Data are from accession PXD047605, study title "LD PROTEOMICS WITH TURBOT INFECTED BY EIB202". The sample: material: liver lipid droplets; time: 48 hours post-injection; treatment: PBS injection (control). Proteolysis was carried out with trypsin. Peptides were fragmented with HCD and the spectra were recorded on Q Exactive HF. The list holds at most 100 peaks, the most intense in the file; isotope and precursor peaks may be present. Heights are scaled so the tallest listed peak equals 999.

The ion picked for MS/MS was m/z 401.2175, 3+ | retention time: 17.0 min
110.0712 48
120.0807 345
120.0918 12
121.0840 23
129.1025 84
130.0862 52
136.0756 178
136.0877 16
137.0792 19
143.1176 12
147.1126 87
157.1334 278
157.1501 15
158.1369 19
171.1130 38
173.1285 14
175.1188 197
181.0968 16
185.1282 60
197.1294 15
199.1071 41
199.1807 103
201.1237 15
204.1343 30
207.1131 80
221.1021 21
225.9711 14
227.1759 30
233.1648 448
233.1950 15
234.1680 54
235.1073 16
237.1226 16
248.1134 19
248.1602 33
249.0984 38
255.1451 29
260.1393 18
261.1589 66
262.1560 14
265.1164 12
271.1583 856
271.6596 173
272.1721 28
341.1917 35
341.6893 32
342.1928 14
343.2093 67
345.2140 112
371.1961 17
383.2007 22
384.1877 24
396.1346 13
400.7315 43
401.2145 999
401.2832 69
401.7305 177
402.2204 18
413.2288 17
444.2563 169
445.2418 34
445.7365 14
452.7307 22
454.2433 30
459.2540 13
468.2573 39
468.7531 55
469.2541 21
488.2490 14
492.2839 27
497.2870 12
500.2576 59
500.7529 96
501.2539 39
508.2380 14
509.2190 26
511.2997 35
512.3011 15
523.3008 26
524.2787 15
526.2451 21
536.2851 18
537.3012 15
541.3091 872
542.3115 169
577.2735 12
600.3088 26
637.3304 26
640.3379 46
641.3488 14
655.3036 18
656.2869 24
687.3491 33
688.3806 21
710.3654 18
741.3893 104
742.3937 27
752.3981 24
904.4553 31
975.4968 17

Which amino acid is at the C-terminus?
Lysine (K)

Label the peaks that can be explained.
y1 = 147.1126, y2 = 248.1602, y3 = 345.2140, y4 = 492.2839, y6 = 752.3981, y7++ = 445.2418, b2 = 185.1282, b6 = 710.3654, y1-H2O = 129.1025, y1-NH3 = 130.0862, y8-H2O++ = 500.2576, y8-NH3++ = 500.7529, a2 = 157.1334, internal IQHM[Oxidation] = 526.2451, imm(H) = 110.0712, imm(F) = 120.0807, imm(F) iso1 = 121.0840, a2 iso1 = 158.1369, y8-NH3++ iso1 = 501.2539

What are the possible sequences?
#1 AIQHM[Oxidation]LFPTK | firm

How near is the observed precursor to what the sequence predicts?
A theoretical m/z of 401.2181 puts the error at -1.5 ppm.